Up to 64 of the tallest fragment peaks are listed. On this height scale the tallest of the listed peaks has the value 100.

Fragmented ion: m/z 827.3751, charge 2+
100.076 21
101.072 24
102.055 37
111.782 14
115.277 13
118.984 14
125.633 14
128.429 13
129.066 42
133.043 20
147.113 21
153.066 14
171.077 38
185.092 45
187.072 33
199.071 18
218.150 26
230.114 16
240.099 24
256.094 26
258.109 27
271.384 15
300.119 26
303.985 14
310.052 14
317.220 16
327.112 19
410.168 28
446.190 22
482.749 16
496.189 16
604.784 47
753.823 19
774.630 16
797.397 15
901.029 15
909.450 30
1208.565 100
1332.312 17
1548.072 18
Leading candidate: AGESTPSDPSC[Carbamidomethyl]TFVAK
Estimated probability: 0.90
Not ruled out: none
Mods: carbamidomethylation on C11 | Elemental formula: C69H108N18O27S | Precursor error: +0.3 ppm | Protein's organism: Brugia malayi | Measured neutral mass: 1652.736 Da | Order not shown by the fragments: A1-G2, S4-T5, P6-D8, P9-F13
Peak labels:
147.11 y_1
218.15 y_2
317.22 y_3
909.45 y_8
1208.57 y_11
604.78 y_11++
129.07 b_2
258.11 b_3
446.19 b_5
240.10 b_3-H2O
101.07 a_2
230.11 a_3
185.09 internal PS
187.07 internal GE
300.12 internal PSD
496.19 internal SC[Carbamidomethyl]TF
102.06 immonium E
133.04 immonium C(cam)

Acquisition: The origin of the sample is Brugia malayi. The sample: material: whole worms; time: adult male; treatment: PNGase F deglycosylation in 18O water; extract: total tryptic peptides (no enrichment). Protein cleavage by trypsin. Analysis was carried out on Q Exactive.